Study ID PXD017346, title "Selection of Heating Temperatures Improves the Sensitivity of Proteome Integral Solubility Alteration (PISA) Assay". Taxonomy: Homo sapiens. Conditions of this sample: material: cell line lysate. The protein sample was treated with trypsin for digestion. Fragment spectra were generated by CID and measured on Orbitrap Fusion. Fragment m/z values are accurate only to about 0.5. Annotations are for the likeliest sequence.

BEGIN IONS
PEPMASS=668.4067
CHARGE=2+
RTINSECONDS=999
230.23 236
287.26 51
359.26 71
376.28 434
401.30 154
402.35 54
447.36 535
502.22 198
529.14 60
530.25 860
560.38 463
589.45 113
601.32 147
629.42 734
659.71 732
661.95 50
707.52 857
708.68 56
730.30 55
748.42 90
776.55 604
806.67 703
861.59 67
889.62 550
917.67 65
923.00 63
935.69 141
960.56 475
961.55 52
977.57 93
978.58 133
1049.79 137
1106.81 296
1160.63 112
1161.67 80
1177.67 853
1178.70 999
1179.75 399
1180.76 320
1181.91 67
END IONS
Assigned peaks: 287.26 -> b_1, 359.26 -> y_1-NH3, 376.28 -> y_1, 401.30 -> b_2, 402.35 -> b_2 isotope, 447.36 -> y_2, 502.22 -> a_3, 530.25 -> b_3, 560.38 -> y_3, 601.32 -> a_4, 629.42 -> b_4, 659.71 -> precursor-H2O^2, 707.52 -> y_4, 708.68 -> y_4 isotope, 748.42 -> a_5, 776.55 -> b_5, 806.67 -> y_5, 861.59 -> a_6, 889.62 -> b_6, 917.67 -> y_6-H2O, 935.69 -> y_6, 960.56 -> b_7, 961.55 -> b_7 isotope, 1049.79 -> y_7
Suggested sequence: (tmt)-GNEVFLAK(tmt), almost certain, 99%
Modified residues: a TMT 6/10/11-plex tag on the N-terminus and a TMT 6/10/11-plex tag on K8
Elemental formula: C56[13C]8H104N12[15N]2O16
Calculated mass: 1334.7964 Da
Mass error: +1.8 ppm
Explained intensity: 68%
Bond coverage: 7 of 7
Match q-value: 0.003
Protein match: T-complex protein 1 subunit theta (CCT8, P50990)
Residues: 174-181
Measured neutral mass: 1334.799 Da
Cleavage: one end was not made by the enzyme